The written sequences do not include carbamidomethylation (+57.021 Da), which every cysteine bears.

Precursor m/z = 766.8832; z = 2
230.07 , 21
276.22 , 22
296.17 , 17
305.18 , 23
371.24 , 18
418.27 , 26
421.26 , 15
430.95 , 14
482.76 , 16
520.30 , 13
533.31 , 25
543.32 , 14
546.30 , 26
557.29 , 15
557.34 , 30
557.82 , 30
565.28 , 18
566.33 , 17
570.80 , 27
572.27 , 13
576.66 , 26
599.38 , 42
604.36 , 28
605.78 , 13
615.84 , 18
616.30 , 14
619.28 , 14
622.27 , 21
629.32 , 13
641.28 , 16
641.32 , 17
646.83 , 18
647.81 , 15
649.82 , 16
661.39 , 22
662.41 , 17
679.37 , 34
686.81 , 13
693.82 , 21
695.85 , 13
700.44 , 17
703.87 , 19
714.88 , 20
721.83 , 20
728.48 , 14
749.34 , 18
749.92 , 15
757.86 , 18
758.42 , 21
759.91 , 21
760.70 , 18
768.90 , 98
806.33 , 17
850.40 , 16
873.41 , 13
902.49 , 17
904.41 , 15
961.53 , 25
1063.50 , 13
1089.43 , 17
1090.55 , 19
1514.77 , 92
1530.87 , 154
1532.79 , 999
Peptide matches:
1. ELAEEHYKDLSAK [0.90]
PTMs: none; Chemical formula: C67H105N17O24; Calculated mass: 1531.7518 Da; Matched intensity: 7%; Cleavages seen: 6 of 12; Neutral mass: 1531.752 Da; Residues whose order the peaks leave open: E1-E4, H6-Y7, K8-D9, S11-A12
Labelled peaks:
y4 418.27
y8 961.53
y3 305.18
y6 661.39
b12^2 693.82
y9 1090.55
b3-H2O 296.17
b5 572.27

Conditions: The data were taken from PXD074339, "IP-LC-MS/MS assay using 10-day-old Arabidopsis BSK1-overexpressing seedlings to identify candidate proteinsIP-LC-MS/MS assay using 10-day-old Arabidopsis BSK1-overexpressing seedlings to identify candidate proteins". The specimen is from Arabidopsis thaliana. Recorded for this sample: material: seedlings; time: 10 days; extract: anti-GFP immunoprecipitation. Protease: trypsin. Instrument and fragmentation method: timsTOF Pro, CID.